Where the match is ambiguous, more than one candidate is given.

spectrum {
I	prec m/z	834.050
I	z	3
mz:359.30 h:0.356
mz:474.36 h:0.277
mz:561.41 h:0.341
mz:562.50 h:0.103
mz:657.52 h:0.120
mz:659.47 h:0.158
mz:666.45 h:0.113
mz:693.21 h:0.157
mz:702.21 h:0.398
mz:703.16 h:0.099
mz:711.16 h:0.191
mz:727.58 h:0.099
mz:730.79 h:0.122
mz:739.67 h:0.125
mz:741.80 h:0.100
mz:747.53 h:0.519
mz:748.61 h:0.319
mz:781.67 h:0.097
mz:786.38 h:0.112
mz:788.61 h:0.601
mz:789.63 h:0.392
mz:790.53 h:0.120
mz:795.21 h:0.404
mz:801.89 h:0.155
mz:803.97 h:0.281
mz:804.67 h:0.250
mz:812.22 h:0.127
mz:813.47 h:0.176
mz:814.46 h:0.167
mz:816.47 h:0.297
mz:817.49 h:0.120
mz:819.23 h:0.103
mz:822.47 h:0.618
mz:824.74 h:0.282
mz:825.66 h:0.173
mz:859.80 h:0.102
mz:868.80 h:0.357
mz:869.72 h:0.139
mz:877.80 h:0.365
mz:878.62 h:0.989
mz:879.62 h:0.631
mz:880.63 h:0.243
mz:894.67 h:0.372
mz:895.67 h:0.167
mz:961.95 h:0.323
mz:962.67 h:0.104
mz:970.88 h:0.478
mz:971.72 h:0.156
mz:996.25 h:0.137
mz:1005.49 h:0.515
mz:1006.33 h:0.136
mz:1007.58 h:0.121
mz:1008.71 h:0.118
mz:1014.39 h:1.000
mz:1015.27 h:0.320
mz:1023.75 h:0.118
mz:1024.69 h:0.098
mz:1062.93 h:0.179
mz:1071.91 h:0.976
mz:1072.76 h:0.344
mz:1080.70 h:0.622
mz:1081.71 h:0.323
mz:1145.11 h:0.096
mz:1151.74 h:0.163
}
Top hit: IVSSSHTYATGGTSAGEFWSDPSR
Certainty: high, 90%
Intensity explained: 42%
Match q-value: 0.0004
Source protein: Alpha-L-arabinofuranosidase B arabinose-binding domain-containing protein (SELMODRAFT_20509, D8T5I8)
Organism: Selaginella moellendorffii
Observed mass: 2499.128 Da
Residues the ladder does not order: I1-Y8, A9-T10, G11-S14, S20-D21, P22-R24
Fragment ions:
  359.30 y3+
  474.36 y4+ or b5+
  561.41 y5+
  562.50 y5+ isotope
  711.16 b15++
  727.58 y14++
  739.67 b16++
  747.53 y6+
  748.61 y6+ isotope
  803.97 b17++
  813.47 y16++
  877.80 b18++
  894.67 y7+
  895.67 y7+ isotope
  970.88 b19++
  1014.39 y19++ or b20++
  1023.75 y8+
  1024.69 y8+ isotope
  1071.91 b21++
  1080.70 y9+
  1081.71 y9+ isotope
  1151.74 y10+

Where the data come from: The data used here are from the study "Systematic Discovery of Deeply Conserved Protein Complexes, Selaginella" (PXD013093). Taxonomy: Selaginella moellendorffii. Experimental condition: run type: fraction series; material: green tissue; extract: native protein extract, size exclusion chromatography; fraction: SEC fraction 23. Proteins were subjected to digestion with trypsin. Mass spectrometer: Orbitrap Fusion Lumos. Fragment m/z values are accurate only to about 0.5.